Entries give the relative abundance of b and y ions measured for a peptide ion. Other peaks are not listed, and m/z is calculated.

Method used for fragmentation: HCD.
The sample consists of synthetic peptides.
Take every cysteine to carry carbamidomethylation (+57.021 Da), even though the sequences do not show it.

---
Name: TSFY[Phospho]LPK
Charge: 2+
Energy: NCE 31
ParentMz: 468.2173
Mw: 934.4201
mzs: [147.113, 189.087, 244.166, 336.155, 357.250, 374.177, 417.694, 579.185, 600.279, 747.348, 834.380]
intensities: [10, 36, 88, 1, 25, 17, 7, 5, 71, 100, 46]
label: ["y1", "b2", "y2", "b3", "y3", "y5^2", "y6^2", "b4", "y4", "y5", "y6"]

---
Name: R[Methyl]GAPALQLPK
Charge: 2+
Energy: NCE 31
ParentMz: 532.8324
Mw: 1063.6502
mzs: [147.113, 244.166, 290.682, 354.711, 357.250, 411.253, 467.272, 485.308, 580.357, 708.415, 766.482, 821.499, 894.541]
intensities: [8, 100, 14, 11, 11, 3, 20, 1, 20, 51, 1, 79, 1]
label: ["y1", "y2", "b6^2", "b7^2", "y3", "b8^2", "b5", "y4", "b6", "b7", "y7", "b8", "y9"]

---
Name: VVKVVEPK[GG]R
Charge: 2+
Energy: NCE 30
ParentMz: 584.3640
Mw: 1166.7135
mzs: [175.119, 199.144, 327.239, 421.248, 426.307, 485.296, 514.310, 525.376, 534.830, 643.352, 654.419, 742.421, 841.489, 969.584, 1068.652]
intensities: [3, 8, 13, 1, 33, 100, 26, 6, 14, 31, 4, 98, 77, 33, 1]
label: ["y1", "b2", "b3", "y6^2", "b4", "y7^2", "y3", "b5", "y8^2", "y4", "b6", "y5", "y6", "y7", "y8"]

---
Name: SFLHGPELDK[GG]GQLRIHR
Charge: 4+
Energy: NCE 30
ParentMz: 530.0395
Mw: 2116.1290
mzs: [175.119, 235.108, 243.129, 374.560, 384.687, 412.902, 440.267, 450.597, 485.251, 525.962, 542.272, 544.969, 561.336, 590.655, 618.850, 628.350, 648.323, 675.392, 677.373, 739.913, 768.367, 788.439, 816.950, 881.452, 996.479]
intensities: [28, 34, 7, 9, 5, 11, 74, 13, 11, 16, 12, 22, 70, 98, 100, 56, 5, 54, 15, 10, 43, 42, 67, 7, 8]
label: ["y1", "b2", "b4^2", "y8^3", "b7^2", "y9^3", "y7^2", "y10^3", "b4", "y12^3", "b5", "y13^3", "y8^2", "y14^3", "y9^2", "y15^3", "b11^2", "y10^2", "y16^3", "y11^2", "b7", "y12^2", "y13^2", "b8", "b9"]